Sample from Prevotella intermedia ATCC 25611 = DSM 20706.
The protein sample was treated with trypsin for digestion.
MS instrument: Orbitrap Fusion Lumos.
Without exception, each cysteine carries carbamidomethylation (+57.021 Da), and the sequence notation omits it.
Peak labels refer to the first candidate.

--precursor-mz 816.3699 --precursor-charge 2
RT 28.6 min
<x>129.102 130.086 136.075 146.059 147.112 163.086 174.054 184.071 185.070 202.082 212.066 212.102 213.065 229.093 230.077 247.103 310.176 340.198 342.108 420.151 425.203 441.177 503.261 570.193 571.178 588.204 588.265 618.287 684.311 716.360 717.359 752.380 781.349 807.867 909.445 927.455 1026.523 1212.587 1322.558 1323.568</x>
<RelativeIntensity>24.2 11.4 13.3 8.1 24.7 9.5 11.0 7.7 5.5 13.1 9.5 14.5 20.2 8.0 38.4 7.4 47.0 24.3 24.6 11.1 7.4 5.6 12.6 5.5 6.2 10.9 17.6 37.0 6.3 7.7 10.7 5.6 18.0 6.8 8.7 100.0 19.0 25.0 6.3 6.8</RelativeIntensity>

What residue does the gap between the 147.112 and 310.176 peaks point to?
Peak-to-peak difference 163.064; matches tyrosine (Y), residue mass 163.063.

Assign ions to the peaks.
147.112 y1; 310.176 y2; 425.203 y3; 588.265 y4; 716.360 y5; 927.455 y7; 1026.523 y8; 1212.587 y10; 230.077 b2; 420.151 b3; 1322.558 b11; 129.102 y1-H2O; 130.086 y1-NH3; 909.445 y7-H2O; 212.066 b2-H2O; 588.204 b5-H2O; 202.082 a2; 212.102 int. PN; 340.198 int. PNK; 503.261 int. PNKY; 618.287 int. PNKYD; 781.349 int. PNKYDY; 136.075 Y immonium; 1323.568 b11 isotope

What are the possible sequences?
  NDW[+3.9949]GEVPNKYDYK | 90%

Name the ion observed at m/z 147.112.
m/z 147.112 is y1: the last residue (K), charge 1+.